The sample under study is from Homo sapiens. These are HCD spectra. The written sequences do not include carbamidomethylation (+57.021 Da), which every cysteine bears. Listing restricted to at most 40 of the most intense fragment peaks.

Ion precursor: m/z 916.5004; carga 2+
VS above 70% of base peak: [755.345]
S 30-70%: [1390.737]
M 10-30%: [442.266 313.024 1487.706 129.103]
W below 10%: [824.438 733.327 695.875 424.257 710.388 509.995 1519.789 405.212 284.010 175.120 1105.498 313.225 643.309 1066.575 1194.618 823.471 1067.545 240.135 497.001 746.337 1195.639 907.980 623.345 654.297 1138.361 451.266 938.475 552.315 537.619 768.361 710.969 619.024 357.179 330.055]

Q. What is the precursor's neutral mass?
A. Multiplying (m/z − 1.00728) by 2 gives a neutral mass of 1830.986 Da.

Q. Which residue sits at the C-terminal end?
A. Arginine (R)

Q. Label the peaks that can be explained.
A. y1 +R 175.12, y3 +YI 451.27, y4 +T 552.32, y5 +A 623.35, y6 +S 710.39, y7 +I 823.47, y10 +QNE 1194.62, y12 +PV 1390.74, y12 2+ 695.88, y13 +E 1519.79, y14 2+ +K 824.44, b3 +LAK 313.23, b4 +E 442.27, b4-H2O 424.26, parent-NH3 2+ 907.98, int(NEI) 357.18

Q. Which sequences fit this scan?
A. LAKEPVQNEISATYIR [confident]

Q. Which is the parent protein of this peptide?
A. Nicotinamide/nicotinic acid mononucleotide adenylyltransferase 3 (NMNAT3, Q96T66), residues 191 to 206.

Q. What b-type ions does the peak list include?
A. b3 and b4.

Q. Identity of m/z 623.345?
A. At m/z 623.345 the ion is y5, which denotes the last 5 residues (ATYIR), charge 1+.